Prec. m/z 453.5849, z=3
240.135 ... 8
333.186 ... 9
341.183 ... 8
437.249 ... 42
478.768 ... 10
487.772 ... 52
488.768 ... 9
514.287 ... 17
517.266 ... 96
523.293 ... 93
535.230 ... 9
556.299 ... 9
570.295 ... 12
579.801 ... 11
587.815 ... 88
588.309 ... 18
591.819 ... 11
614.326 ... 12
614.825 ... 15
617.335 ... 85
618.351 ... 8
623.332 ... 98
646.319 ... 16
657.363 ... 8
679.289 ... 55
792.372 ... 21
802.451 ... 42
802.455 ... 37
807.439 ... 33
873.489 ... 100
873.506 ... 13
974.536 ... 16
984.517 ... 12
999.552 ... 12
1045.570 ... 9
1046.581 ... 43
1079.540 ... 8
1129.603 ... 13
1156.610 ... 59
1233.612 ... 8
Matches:
1. LAEATAK(+57.02)VNAASR - high
Modifications: carbamidomethylation on K7 | Theoretical neutral mass: 1357.7314 Da | Precursor error: +1.1 ppm | Intensity explained: 61% | Backbone bonds with an ion: 8 of 12 | From protein: Internal (Core) protein (A0A6M4B765) | Neutral mass: 1357.733 Da
Fragment ions: y3 +ASR 333.186; y6 +VNA 617.335; y7 +K(+57.02) 802.451; y8 +A 873.489; y8 2+ 437.249; y9 +T 974.536; y9 2+ 487.772; y10 +A 1045.570; y10 2+ 523.293; y11 2+ +E 587.815; y12 2+ +A 623.332; y9-H2O 2+ 478.768; y10-H2O 2+ 514.287; y11-H2O 1156.610; y12-H2O 2+ 614.326; y12-H2O 2+ isotope 614.825

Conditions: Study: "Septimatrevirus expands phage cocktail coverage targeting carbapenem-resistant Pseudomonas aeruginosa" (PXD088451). Septimatrevirus and Pbunavirus phages were isolated and characterized for host range against carbapenem-resistant Pseudomonas aeruginosa, cytotoxicity and cocktail stability. Proteomics was used to characterize a purified phage preparation (virion proteins); a single run is deposited. The digest was prepared with trypsin. Spectrometer: timsTOF HT.